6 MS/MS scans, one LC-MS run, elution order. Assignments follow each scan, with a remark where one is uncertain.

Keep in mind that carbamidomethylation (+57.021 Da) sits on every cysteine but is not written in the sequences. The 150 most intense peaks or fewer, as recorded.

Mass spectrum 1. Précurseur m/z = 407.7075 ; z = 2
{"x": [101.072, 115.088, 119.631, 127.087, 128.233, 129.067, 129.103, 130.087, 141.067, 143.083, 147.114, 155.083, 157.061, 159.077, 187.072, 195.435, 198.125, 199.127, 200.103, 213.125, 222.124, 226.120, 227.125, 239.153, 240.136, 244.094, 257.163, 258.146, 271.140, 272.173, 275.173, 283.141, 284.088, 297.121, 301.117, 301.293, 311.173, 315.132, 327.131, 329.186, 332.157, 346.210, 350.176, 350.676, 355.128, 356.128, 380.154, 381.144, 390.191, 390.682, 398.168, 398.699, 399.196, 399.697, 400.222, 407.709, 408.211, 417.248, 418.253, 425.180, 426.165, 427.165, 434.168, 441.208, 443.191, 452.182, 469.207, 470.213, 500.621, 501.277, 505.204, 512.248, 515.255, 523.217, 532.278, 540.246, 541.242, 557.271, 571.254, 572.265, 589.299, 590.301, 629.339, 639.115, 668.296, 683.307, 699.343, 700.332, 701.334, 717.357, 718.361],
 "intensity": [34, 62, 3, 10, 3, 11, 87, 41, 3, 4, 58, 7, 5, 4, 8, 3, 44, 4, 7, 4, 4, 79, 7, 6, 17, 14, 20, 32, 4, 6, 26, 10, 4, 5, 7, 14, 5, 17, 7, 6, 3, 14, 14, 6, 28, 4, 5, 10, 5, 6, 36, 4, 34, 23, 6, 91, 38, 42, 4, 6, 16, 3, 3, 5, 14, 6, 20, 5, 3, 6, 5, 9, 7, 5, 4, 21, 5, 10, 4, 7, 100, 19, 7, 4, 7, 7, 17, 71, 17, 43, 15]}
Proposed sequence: PQGDAAQK
How sure: very strong, 99%
Chemical formula: C33H55N11O13
Matched intensity: 83%
Protein: Alpha-1-antitrypsin (SERPINA1, P01009)
Fragment matches:
147.114	y(1)
275.173	y(2)
346.210	y(3)
417.248	y(4)
532.278	y(5)
589.299	y(6)
717.357	y(7)
226.120	b(2)
283.141	b(3)
398.168	b(4)
469.207	b(5)
540.246	b(6)
668.296	b(7)
129.103	y(1)-H2O
130.087	y(1)-NH3
257.163	y(2)-H2O
258.146	y(2)-NH3
329.186	y(3)-NH3
400.222	y(4)-NH3
515.255	y(5)-NH3
572.265	y(6)-NH3
699.343	y(7)-H2O
700.332	y(7)-NH3
350.176	y(7)-H2O++
380.154	b(4)-H2O
381.144	b(4)-NH3
452.182	b(5)-NH3
523.217	b(6)-NH3
198.125	a(2)
441.208	a(5)
512.248	a(6)
398.699	parent-H2O++
399.196	parent-NH3++
407.709	parent++
115.088	int AA-CO
143.083	int AA
159.077	int DA-CO
187.072	int DA
200.103	int AQ
244.094	int GDA
271.140	int AAQ
301.117	int QGD
315.132	int GDAA
101.072	imm Q
199.127	a(2) isotope
227.125	b(2) isotope
350.676	y(7)-H2O++ isotope
399.697	parent-NH3++ isotope
408.211	parent++ isotope
418.253	y(4) isotope
470.213	b(5) isotope
590.301	y(6) isotope
701.334	y(7)-NH3 isotope
718.361	y(7) isotope

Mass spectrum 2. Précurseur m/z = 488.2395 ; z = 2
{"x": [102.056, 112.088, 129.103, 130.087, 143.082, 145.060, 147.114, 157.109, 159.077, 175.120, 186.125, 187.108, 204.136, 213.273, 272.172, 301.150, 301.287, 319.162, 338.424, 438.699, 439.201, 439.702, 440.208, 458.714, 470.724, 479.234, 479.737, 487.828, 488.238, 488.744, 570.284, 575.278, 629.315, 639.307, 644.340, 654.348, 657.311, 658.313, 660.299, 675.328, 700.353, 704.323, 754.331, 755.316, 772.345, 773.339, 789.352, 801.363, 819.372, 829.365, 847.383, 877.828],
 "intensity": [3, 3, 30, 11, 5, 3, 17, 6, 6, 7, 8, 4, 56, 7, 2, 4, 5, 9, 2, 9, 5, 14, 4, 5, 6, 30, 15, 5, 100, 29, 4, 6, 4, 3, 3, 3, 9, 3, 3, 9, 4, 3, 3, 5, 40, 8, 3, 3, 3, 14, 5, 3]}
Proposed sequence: RPVCGSN[Deamidated]GK
How sure: very strong, 99%
Chemical formula: C38H66N14O14S
Matched intensity: 74%
Protein: Follistatin-related protein 1 (FSTL1, Q12841)
Fragment matches:
147.114	y(1)
204.136	y(2)
319.162	y(3)
819.372	y(8)
570.284	b(5)
657.311	b(6)
772.345	b(7)
829.365	b(8)
129.103	y(1)-H2O
130.087	y(1)-NH3
186.125	y(2)-H2O
187.108	y(2)-NH3
301.150	y(3)-H2O
801.363	y(8)-H2O
639.307	b(6)-H2O
754.331	b(7)-H2O
755.316	b(7)-NH3
479.234	parent-H2O++
488.238	parent++
145.060	int GS
112.088	imm R-NH3
479.737	parent-H2O++ isotope
488.744	parent++ isotope
658.313	b(6) isotope

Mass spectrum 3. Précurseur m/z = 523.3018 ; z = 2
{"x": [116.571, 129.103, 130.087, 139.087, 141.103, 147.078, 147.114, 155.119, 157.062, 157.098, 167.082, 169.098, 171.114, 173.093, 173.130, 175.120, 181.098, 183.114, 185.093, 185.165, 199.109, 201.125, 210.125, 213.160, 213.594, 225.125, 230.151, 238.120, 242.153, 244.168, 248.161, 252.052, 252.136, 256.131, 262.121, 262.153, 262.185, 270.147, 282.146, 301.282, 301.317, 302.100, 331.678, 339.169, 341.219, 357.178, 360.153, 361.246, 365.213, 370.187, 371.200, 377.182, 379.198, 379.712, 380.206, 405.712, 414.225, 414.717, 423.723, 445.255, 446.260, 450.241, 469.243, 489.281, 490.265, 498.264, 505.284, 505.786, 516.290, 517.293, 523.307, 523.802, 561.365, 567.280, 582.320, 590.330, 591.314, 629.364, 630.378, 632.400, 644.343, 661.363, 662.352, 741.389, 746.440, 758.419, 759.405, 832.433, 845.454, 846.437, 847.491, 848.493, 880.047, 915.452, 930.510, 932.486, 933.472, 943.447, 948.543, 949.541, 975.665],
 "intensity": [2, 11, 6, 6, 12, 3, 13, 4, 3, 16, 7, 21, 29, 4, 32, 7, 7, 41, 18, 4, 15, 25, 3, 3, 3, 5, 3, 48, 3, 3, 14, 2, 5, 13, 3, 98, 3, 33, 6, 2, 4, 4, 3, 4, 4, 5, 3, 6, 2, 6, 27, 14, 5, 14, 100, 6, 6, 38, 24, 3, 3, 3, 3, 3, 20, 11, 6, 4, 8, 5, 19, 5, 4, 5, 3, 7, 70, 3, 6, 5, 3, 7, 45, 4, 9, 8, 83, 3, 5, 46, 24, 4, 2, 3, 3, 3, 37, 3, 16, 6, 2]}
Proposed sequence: PTTNASLLTK
How sure: strong, 90%
Chemical formula: C45H80N12O16
Matched intensity: 14%
Protein: Interleukin-6 (IL6, P05231)
Fragment matches:
147.114	y(1)
248.161	y(2)
361.246	y(3)
561.365	y(5)
632.400	y(6)
746.440	y(7)
847.491	y(8)
948.543	y(9)
199.109	b(2)
129.103	y(1)-H2O
130.087	y(1)-NH3
230.151	y(2)-H2O
365.213	y(7)-NH3++
181.098	b(2)-H2O
282.146	b(3)-H2O
171.114	a(2)
848.493	y(8) isotope
949.541	y(9) isotope

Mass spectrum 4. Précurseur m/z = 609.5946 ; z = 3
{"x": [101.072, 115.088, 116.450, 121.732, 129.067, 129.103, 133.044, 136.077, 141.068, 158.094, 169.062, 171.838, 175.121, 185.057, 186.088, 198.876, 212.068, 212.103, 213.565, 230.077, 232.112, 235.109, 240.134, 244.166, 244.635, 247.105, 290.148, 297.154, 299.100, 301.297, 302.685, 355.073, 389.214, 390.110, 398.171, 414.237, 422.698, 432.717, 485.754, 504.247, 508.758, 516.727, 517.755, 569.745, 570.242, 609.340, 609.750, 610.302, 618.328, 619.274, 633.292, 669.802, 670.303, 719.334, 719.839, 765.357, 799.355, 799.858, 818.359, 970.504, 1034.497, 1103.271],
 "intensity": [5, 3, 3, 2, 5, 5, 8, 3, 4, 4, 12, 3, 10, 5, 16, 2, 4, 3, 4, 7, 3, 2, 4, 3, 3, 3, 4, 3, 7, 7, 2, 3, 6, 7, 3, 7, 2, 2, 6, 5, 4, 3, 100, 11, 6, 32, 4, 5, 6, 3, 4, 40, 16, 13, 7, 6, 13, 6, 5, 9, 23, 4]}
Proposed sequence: no reliable match

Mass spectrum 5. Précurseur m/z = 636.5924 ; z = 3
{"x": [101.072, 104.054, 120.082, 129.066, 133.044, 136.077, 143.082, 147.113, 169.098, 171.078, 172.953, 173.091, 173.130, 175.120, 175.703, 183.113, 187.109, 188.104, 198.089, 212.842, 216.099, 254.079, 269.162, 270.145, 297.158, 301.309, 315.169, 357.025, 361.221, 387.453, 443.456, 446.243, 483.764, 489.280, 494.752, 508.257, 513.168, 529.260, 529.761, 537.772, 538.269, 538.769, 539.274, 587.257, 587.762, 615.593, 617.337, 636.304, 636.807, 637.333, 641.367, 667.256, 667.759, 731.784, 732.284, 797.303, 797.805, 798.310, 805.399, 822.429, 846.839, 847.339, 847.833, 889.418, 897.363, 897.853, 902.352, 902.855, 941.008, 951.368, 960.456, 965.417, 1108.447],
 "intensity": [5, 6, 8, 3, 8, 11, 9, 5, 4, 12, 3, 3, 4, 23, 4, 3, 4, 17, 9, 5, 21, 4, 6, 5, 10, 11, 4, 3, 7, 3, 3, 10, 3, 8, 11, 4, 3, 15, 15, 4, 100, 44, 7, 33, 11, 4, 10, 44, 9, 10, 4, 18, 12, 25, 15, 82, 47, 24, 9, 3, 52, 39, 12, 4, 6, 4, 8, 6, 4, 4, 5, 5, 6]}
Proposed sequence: NTVMECDACGMQQSVR with a sodium ion in place of a proton (+21.982 Da) (unlocalised)
How sure: strong, 90%
Protein: Cartilage oligomeric matrix protein (COMP, P49747)
Fragment matches:
175.120	y(1)
361.221	y(3)
489.280	y(4)
617.337	y(5)
805.399	y(7)
667.256	y(11)++
731.784	y(12)++
797.303	y(13)++
846.839	y(14)++
897.363	y(15)++
216.099	b(2)
315.169	b(3)
198.089	b(2)-H2O
297.158	b(3)-H2O
188.104	a(2)
169.098	int SV-H2O
187.109	int SV
101.072	imm Q
104.054	imm M
133.044	imm C(cam)
667.759	y(11)++ isotope
732.284	y(12)++ isotope
797.805	y(13)++ isotope
798.310	y(13)++ 2nd isotope
847.339	y(14)++ isotope
847.833	y(14)++ 2nd isotope

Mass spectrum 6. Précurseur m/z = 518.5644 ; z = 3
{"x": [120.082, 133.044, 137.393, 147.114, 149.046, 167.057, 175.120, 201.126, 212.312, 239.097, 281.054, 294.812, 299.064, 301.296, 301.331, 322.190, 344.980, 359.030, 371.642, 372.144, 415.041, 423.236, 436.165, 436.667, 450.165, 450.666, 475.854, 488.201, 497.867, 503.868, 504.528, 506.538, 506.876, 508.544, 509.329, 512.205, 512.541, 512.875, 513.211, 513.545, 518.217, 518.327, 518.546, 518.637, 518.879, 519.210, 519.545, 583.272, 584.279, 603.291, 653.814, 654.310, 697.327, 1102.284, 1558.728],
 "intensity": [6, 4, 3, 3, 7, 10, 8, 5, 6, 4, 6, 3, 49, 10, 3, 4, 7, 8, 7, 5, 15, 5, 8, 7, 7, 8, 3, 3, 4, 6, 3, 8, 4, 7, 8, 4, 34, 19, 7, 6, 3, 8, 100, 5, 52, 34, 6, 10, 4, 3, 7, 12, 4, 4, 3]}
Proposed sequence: CSTSSLLEACTFR + a sodium ion in place of a proton (+21.982 Da) (site open)
How sure: strong, 90%
Protein: Serotransferrin (TF, P02787)
Fragment matches:
175.120	y(1)
322.190	y(2)
423.236	y(3)
583.272	y(4)
654.310	y(5)
603.291	y(10)++
653.814	y(11)++
697.327	y(12)++
133.044	a(1)
120.082	imm F
584.279	y(4) isotope

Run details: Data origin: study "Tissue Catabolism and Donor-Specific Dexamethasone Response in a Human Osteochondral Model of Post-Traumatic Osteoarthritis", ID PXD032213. Species: Homo sapiens. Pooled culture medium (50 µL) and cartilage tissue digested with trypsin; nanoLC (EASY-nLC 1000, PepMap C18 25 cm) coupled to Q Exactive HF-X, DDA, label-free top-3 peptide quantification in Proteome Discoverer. Sample conditions: material: explant culture medium; clinical group: normal (Collins grade 0-1); treatment: mechanical injury + TNF-alpha/IL-6/sIL-6R; dose: 60% strain impact; 25 ng/mL TNF-alpha + 50 ng/mL IL-6 + 250 ng/mL sIL-6R; time: pooled medium days 3-21; medium: low-glucose phenol red-free DMEM. Digested with trypsin. Instrument = Q Exactive HF-X; fragmentation = HCD.